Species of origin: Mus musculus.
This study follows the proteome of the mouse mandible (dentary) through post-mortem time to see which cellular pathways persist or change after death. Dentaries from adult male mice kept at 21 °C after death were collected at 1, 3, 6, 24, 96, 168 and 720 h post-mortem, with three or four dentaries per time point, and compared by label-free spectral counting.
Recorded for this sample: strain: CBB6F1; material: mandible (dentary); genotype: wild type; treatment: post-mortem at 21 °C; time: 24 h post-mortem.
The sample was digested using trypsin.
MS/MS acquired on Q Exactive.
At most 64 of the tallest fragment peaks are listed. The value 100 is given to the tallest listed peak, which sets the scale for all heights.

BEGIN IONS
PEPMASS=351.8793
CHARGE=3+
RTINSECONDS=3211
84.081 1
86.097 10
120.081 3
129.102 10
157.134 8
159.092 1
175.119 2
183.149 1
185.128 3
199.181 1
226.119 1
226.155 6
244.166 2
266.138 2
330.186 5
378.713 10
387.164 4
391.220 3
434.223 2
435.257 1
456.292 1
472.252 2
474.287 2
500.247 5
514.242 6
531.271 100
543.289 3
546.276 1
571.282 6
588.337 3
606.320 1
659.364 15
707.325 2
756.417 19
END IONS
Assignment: ALLPKPQMR, probability 99%
Molecular formula: C47H84N14O11S; Calculated mass: 1052.6165 Da; Mass error: -0.4 ppm; Matched intensity: 79%; Backbone bonds with an ion: 6 of 8; Taxon: Mus musculus; Termini: one end was not made by the enzyme; Order not shown by the fragments: A1-L2, Q7-M8
Assignments: 84.081 imm K-NH3 | 86.097 imm L/I | 157.134 a2 | 175.119 y1 | 185.128 b2 | 226.119 internal PQ | 226.155 internal PK | 266.138 y4 2+ | 330.186 y5 2+ | 378.713 y6 2+ | 434.223 y3 | 435.257 y7 2+ | 514.242 y4-NH3 | 531.271 y4 | 659.364 y5 | 756.417 y6